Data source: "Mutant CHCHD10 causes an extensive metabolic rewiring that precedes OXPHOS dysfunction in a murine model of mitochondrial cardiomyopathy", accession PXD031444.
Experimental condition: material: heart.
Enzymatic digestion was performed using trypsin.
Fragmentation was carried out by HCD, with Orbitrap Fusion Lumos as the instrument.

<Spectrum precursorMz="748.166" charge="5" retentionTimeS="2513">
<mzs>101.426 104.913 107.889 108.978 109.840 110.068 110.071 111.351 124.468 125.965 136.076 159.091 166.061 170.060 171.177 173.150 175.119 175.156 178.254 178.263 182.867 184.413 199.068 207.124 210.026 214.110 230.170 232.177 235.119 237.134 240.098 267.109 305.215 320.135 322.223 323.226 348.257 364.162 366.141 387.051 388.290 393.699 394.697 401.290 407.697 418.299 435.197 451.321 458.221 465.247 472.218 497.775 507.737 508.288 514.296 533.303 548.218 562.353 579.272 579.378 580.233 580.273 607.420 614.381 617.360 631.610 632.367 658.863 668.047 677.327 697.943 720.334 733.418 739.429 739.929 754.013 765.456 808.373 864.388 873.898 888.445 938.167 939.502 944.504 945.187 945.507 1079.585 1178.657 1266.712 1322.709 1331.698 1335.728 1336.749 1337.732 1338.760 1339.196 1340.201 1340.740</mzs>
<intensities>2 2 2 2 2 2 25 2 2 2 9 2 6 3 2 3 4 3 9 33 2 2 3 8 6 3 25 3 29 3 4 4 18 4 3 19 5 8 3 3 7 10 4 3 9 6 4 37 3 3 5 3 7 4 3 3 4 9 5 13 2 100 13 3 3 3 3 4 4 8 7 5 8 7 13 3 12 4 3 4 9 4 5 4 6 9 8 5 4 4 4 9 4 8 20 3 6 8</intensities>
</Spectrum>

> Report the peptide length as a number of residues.
Length: 23 residues.

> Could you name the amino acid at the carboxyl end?
That is lysine (K).

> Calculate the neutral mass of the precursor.
3735.794 Da, i.e. (m/z − 1.00728) × 5.

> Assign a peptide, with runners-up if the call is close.
  [TMTpro]-C[Carbamidomethyl]DPHEATC[Carbamidomethyl]YDDGK[TMTpro]TYHVGEQWQK[TMTpro] [secure, 99%]

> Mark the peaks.
- 451.321: y1
- 579.378: y2
- 765.456: y3
- 1079.585: y6
- 1178.657: y7
- 465.247: b1
- 580.273: b2
- 677.327: b3
- 407.697: b4++
- 472.218: b5++
- 507.737: b6++
- 562.353: y2-NH3
- 364.162: int PHE
- 435.197: int PHEA
- 110.071: Imm-H
- 136.076: Imm-Y
- 159.091: Imm-W
- 305.215: intact tag

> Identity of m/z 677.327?
The peak at m/z 677.327 is b3: the first 3 residues (CDP), charge 1+.

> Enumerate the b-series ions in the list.
b1, b2, b3, b4, b5 and b6.

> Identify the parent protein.
Fibronectin (Fn1, P11276), residues 2378 to 2400.